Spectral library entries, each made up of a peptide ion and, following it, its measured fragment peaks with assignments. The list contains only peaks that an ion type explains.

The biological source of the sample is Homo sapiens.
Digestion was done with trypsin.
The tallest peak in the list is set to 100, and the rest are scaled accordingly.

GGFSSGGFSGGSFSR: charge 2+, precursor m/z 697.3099
120.081 100 immonium F
158.092 3 y1-NH3
175.119 18 y1
202.082 3 int. SGG
207.112 3 int. FS-CO
217.097 4 int. FS-H2O
235.106 7 int. FS
262.117 12 b3
262.151 6 y2
289.113 2 int. SSGG
292.129 4 int. GFS
331.136 4 b4-H2O
349.149 8 b4
408.185 2 a5
409.219 4 y3
418.175 2 b5-H2O
436.184 2 b5
496.249 2 y4
553.271 7 y5
610.293 31 y6
679.312 6 y7-H2O
680.304 4 y7-NH3
844.395 18 y8
901.415 37 y9
958.437 77 y10
1027.446 5 y11-H2O
1045.474 67 y11
1132.499 43 y12
Confidence: 0.99

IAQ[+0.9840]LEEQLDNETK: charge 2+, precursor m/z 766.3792
129.102 11 y1-H2O
130.087 5 y1-NH3
147.112 10 y1
157.134 45 a2
173.093 6 int. AQ[+0.9840]-CO
185.129 96 b2
201.087 25 int. AQ[+0.9840]
215.140 22 int. Q[+0.9840]L-CO
240.099 3 int. EQ-H2O
241.081 5 int. EE-H2O
242.151 3 int. QL
243.134 23 int. Q[+0.9840]L
248.161 15 y2
258.108 5 int. EQ
259.094 5 int. EE
286.175 6 a3
314.171 86 b3
354.166 6 int. Q[+0.9840]LE-H2O
357.177 5 int. QLD
369.140 7 int. EEQ-H2O
372.177 11 int. Q[+0.9840]LE
377.203 6 y3
387.151 4 int. EEQ
399.262 4 a4
427.255 8 b4
443.213 15 int. AQ[+0.9840]LE
473.235 15 y4-H2O
491.246 33 y4
556.302 4 b5
589.247 6 y5-NH3
606.273 49 y5
701.326 7 y12-NH3^2
719.356 45 y6
829.414 7 y7-H2O
830.392 20 y7-NH3
847.414 31 y7
958.451 21 y8-H2O
976.458 74 y8
1087.495 15 y9-H2O
1088.479 10 y9-NH3
1105.503 100 y9
1200.578 8 y10-H2O
1218.585 61 y10
1329.608 15 y11-H2O
1347.633 43 y11
1400.649 3 y12-H2O
1418.669 31 y12
Confidence: 0.99